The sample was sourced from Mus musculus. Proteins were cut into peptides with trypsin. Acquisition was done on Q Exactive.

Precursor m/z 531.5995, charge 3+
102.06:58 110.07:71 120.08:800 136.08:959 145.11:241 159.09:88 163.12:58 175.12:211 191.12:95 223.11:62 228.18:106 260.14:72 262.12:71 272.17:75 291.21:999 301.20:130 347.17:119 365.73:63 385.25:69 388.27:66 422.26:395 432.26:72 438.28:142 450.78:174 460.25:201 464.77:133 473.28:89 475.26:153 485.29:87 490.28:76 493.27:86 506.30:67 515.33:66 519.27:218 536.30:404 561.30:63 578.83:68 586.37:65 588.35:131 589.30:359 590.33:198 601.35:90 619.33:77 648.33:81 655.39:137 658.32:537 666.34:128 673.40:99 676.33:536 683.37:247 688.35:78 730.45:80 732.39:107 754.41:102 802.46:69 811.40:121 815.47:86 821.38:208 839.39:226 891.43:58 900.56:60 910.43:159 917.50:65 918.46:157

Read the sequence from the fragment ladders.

The precursor sits at m/z 531.5995 with charge 3+, so the neutral mass is 1591.777 Da.

y series, C-terminal residue first, counted from water plus a proton (19.018):
y1 291.21: +272.19 = K(+144.10)
y2 422.26: +131.05 = M
y3 536.30: +114.04 = N
y4 683.37: +147.07 = F
y5 754.41: +71.04 = A
Mass difference, last y ion to MH+: 838.37 = a stretch that the mass alone does not identify

b ladder from the N-terminus, baseline proton = 1.007:
b1 260.14: +259.13 = perhaps D, after taking off the terminal +144.10
b2 347.17: +87.03 = S
b3 460.25: +113.08 = L/I
b4 589.30: +129.05 = E
b5 676.33: +87.03 = S
b6 839.39: +163.06 = Y
b7 910.43: +71.04 = A

These singly charged ions give only part of the sequence: [259.13]SLESYAFNMK[iTRAQ4plex]. L is written for L/I.

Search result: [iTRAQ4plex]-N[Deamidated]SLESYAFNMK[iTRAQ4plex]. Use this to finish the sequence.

259.13: [iTRAQ4plex]-N[Deamidated], 259.129 by calculation
Its calculated mass is 1591.780 Da, and the precursor gives 1591.777.

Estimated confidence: confident
Explained peaks:
102.06: imm(E)
120.08: imm(F)
136.08: imm(Y)
145.11: intact tag
260.14: b1
262.12: FN internal
291.21: y1
347.17: b2
422.26: y2
432.26: a3
460.25: b3
519.27: y3-NH3
536.30: y3
561.30: a4
589.30: b4
648.33: a5
658.32: b5-H2O
666.34: y4-NH3
676.33: b5
683.37: y4
754.41: y5
811.40: a6
821.38: b6-H2O
839.39: b6
910.43: b7